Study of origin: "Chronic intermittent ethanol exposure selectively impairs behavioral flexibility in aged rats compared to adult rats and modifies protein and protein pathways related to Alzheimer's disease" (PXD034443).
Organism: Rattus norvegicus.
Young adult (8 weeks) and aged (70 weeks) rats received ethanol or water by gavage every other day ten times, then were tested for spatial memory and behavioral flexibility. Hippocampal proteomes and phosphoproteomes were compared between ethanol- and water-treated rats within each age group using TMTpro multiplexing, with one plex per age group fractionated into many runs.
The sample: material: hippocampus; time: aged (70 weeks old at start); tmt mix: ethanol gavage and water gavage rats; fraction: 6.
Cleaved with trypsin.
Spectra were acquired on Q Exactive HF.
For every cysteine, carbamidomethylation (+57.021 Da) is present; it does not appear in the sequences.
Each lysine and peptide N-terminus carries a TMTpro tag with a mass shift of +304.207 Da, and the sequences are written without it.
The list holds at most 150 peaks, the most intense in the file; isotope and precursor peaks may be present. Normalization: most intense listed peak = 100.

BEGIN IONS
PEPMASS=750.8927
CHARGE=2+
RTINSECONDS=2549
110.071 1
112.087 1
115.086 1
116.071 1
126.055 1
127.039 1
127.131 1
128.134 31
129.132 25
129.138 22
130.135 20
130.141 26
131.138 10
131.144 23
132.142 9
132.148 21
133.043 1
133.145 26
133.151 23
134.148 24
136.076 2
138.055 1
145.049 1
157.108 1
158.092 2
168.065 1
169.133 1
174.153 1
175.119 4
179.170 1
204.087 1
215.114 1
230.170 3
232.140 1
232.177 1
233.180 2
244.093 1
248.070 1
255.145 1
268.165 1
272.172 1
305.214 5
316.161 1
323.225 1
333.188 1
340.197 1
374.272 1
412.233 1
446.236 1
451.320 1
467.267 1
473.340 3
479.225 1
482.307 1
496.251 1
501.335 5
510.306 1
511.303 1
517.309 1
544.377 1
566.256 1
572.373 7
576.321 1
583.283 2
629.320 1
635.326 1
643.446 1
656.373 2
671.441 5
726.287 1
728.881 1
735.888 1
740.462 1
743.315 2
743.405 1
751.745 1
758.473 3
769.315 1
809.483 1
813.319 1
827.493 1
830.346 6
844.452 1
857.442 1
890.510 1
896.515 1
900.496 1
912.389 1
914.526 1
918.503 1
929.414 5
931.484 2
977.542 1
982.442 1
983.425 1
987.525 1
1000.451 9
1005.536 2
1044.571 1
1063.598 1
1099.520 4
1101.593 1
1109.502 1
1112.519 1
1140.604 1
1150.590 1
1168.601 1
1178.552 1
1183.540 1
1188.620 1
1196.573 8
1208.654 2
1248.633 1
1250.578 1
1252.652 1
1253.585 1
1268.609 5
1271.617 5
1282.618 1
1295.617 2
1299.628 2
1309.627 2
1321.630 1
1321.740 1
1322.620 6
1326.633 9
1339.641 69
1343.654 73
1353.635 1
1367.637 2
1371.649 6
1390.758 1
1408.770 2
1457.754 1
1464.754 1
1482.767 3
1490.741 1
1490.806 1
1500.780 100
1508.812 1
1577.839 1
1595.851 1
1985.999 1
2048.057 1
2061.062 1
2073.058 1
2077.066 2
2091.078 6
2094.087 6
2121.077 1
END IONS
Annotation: y1+ at 175.119 | y2+ at 232.140 | y3+ at 333.188 | y4+ at 496.251 | y5+ at 583.283 | y6+ at 743.315 | y7+ at 830.346 | y8+ at 929.414 | y9+ at 1000.451 | y10+ at 1099.520 | b2+ at 501.335 | b3+ at 572.373 | b4+ at 671.441 | b5+ at 758.473 | b6+ at 918.503 | b7+ at 1005.536 | b8+ at 1168.601 | y1-H2O+ at 157.108 | y1-NH3+ at 158.092 | y2-NH3+ at 215.114 | y3-NH3+ at 316.161 | y4-NH3+ at 479.225 | y5-NH3+ at 566.256 | y6-NH3+ at 726.287 | y7-NH3+ at 813.319 | y8-NH3+ at 912.389 | y9-H2O+ at 982.442 | y9-NH3+ at 983.425 | b5-H2O+ at 740.462 | b6-H2O+ at 900.496 | b7-H2O+ at 987.525 | b8-H2O+ at 1150.590 | a1+ at 374.272 | a2+ at 473.340 | a3+ at 544.377 | a4+ at 643.446 | a6+ at 890.510 | a7+ at 977.542 | a8+ at 1140.604 | prec+ at 1500.780 | R-NH3 immonium at 112.087 | C(cam) immonium at 133.043 | Y immonium at 136.076 | intact tag at 305.214 | reporter at 127.131 | reporter at 128.134 | reporter at 129.132 | reporter at 129.138 | reporter at 130.135 | reporter at 130.141 | reporter at 131.138 | reporter at 131.144 | reporter at 132.142 | reporter at 132.148 | reporter at 133.145 | reporter at 133.151 | reporter at 134.148
Leading candidate: PVAVSCSYTGR
ID confidence: 0.99
PTMs: only the fixed ones
Formula: C58[13C]7H106N16[15N]2O20S
Calculated mass: 1499.7727 Da
Mass error: -1.2 ppm
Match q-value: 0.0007
Taxon: Rattus norvegicus
Residues whose order the peaks leave open: none